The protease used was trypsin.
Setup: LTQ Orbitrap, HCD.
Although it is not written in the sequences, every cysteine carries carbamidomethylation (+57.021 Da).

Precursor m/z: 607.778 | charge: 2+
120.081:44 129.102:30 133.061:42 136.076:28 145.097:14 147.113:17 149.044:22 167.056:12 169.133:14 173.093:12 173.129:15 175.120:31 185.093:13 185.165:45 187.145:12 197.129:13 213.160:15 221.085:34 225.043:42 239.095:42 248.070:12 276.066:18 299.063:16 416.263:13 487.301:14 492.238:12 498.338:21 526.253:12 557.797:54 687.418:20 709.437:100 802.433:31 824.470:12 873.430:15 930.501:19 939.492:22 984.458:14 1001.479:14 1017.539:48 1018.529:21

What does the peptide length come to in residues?
Length: 10 residues.

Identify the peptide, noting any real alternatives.
DCDDPNPLIR
Confidence: 99%

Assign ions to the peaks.
175.12 is y1 +R, 498.34 is y4 +PLI, 709.44 is y6 +PN, 824.47 is y7 +D, 939.49 is y8 +D, 276.07 is b2 +DC, 248.07 is a2

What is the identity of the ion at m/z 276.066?
Peak m/z 276.066 -> b2: the first 2 residues (DC), charge 1+.

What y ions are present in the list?
y1, y4, y6, y7 and y8.